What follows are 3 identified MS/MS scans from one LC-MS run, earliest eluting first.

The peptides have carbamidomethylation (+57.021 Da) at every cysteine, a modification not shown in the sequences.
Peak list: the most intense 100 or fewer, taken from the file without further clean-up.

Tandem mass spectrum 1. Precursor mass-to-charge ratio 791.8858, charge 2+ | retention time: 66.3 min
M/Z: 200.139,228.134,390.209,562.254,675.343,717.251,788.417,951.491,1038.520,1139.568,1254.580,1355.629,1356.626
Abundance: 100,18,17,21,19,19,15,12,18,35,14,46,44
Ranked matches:
#1 NITDTSYLIGDGTGR [99%]
Residues the ladder does not order: N1-I2, G10-D11, G12-R15
Fragment assignments:
200.139: a2
228.134: b2
390.209: y4
562.254: y6
675.343: y7
788.417: y8
951.491: y9
1038.520: y10
1139.568: y11
1254.580: y12
1355.629: y13
1356.626: y13 13C

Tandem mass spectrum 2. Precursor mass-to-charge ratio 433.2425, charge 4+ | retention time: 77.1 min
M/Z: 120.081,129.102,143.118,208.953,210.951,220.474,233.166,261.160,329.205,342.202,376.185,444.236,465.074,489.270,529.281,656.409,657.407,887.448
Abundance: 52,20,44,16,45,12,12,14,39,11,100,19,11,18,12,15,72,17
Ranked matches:
#1 FLDLLAGIDDPEKKR [90%]
Residues the ladder does not order: F1-L2, L5-A6, G7-I8, P11-R15
Fragment assignments:
120.081: immonium F
233.166: a2
261.160: b2
329.205: y5++
342.202: internal LDL
376.185: b3
444.236: y7++
489.270: b4
529.281: y9++
657.407: y5
887.448: y7

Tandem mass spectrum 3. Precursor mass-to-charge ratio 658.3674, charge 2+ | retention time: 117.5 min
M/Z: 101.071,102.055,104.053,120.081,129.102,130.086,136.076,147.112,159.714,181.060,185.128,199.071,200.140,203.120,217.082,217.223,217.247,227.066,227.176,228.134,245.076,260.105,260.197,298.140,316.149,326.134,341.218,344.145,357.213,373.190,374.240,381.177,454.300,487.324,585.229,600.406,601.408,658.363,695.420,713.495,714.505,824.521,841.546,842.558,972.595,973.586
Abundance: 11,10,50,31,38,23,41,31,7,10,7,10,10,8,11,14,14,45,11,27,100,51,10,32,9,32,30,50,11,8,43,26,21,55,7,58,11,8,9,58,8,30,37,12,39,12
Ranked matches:
#1 EDVMQIILNIK [99%]
Residues the ladder does not order: E1-D2
Fragment assignments:
101.071: immonium Q
102.055: a1
104.053: immonium M
129.102: y1-H2O
130.086: y1-NH3
147.112: y1
200.140: internal LN-CO
217.082: a2
227.066: b2-H2O
227.176: internal II
228.134: internal LN
245.076: b2
260.105: internal MQ
260.197: y2
316.149: a3
326.134: b3-H2O
341.218: internal ILN
344.145: b3
357.213: y3-NH3
373.190: internal MQI
374.240: y3
454.300: internal IILN
487.324: y4
585.229: b5-H2O
600.406: y5
601.408: y5 13C
658.363: parent++
713.495: y6
714.505: y6 13C
824.521: y7-NH3
841.546: y7
972.595: y8

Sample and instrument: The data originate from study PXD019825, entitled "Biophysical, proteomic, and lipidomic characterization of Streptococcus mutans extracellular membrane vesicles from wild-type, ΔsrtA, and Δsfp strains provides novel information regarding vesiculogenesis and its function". The sample derives from Streptococcus mutans serotype C. Sample conditions: material: cytoplasmic membrane; medium: Terleckyj defined medium; genotype: sfp deletion. Proteins were proteolysed with trypsin. Mass spectrometer: Q Exactive HF.